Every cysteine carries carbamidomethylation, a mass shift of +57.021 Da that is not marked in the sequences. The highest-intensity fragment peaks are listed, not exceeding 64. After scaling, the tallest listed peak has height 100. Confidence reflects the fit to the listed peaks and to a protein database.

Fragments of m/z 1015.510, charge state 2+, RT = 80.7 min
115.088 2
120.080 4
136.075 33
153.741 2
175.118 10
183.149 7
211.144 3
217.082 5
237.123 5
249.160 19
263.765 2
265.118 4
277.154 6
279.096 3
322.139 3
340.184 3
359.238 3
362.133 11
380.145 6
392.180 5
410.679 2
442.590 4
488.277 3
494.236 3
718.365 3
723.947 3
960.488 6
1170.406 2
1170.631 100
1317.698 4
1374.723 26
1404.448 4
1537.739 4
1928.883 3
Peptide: LYDTYGFPIELTEELAR
Assignment confidence: 0.99
Modified residues: none | Formula: C94H140N20O30 | Explained intensity: 90% | Bond coverage: 10 of 16 | Measured neutral mass: 2029.005 Da | Residues the ladder does not order: L1-Y2, T4-Y5, P8-I9, E10-L11, T12-E13, L15-A16
Peak assignments:
120.080: imm(F)
136.075: imm(Y)
175.118: y1
183.149: internal PI-CO
211.144: internal PI
217.082: internal DT
237.123: internal TY-CO
249.160: a2
265.118: internal TY
277.154: b2
279.096: internal YD
322.139: internal TYG
340.184: internal PIE
359.238: y3
362.133: internal YDT-H2O
380.145: internal YDT
392.180: b3
488.277: y4
718.365: y6
960.488: y8
1170.631: y10
1317.698: y11
1374.723: y12

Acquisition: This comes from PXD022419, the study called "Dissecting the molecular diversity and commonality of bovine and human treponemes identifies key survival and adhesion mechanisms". The sample: material: cell pellet. Proteolysis: trypsin. Spectra from Q Exactive.